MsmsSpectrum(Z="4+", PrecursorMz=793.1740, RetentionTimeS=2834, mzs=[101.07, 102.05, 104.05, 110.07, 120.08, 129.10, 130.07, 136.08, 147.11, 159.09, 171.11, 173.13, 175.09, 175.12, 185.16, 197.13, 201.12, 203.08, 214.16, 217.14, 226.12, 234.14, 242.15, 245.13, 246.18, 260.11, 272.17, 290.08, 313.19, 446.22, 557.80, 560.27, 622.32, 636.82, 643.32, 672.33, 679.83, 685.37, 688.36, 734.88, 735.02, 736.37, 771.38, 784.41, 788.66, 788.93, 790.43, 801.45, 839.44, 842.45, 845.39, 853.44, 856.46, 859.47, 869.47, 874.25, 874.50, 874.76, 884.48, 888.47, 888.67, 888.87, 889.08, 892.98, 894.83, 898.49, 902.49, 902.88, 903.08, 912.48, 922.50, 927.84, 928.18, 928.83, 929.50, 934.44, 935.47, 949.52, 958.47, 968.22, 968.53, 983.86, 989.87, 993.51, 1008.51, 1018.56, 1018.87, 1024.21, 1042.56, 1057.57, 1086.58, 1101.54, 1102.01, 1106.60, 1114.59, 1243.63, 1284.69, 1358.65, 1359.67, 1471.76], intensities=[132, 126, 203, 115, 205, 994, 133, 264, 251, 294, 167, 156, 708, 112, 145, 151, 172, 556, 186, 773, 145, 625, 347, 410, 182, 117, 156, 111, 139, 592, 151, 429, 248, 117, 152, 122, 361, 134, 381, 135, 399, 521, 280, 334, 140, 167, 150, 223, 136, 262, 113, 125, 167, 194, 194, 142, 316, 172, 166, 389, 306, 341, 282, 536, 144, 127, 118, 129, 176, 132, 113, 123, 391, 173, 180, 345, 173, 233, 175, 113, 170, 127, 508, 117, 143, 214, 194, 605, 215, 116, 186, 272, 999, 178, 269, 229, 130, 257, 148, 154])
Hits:
#1 VCGETLNQIKWLTVILDEGQQIKNPDSK 0.99
Modifications: none | Formula: C139H229N37O45S | Matched intensity: 51% | Bonds covered: 24 of 27 | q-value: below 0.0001 | Organism: Akkermansia muciniphila | Neutral mass: 3168.667 Da | Order taken from the database: T5-L6, N7-Q8, V14-I15
Interpreted peaks: 147.11: y1; 234.14: y2; 175.09: y3++; 446.22: y4; 560.27: y5; 688.36: y6; 801.45: y7; 929.50: y8; 1057.57: y9; 1114.59: y10; 557.80: y10++; 1243.63: y11; 622.32: y11++; 1358.65: y12; 679.83: y12++; 1471.76: y13; 736.37: y13++; 842.45: y15++; 892.98: y16++; 949.52: y17++; 1042.56: y18++; 1106.60: y19++; 856.46: y22+++; 927.84: y24+++; 989.87: y26+++; 1024.21: y27+++; 203.08: b2; 260.11: b3; 845.39: b8; 958.47: b9; 636.82: b11++; 129.10: y1-H2O; 784.41: y7-NH3; 912.48: y8-NH3; 734.88: b13-H2O++; 788.66: precursor-H2O++++; 173.13: TV-CO internal; 201.12: TV internal; 214.16: QI-CO internal; 242.15: QI internal; 290.08: CGE internal; 101.07: imm. Q; 102.05: imm. E; 159.09: imm. W

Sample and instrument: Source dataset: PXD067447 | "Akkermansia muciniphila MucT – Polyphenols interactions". The sample was taken from Akkermansia muciniphila ATCC BAA-835. Conditions of this sample: strain: MucT (ATCC BAA-835); material: cells; medium: basal medium; treatment: vehicle control; time: 21 h. The protease used was trypsin. Tandem mass spectra were obtained on Orbitrap Exploris 480 by means of HCD fragmentation.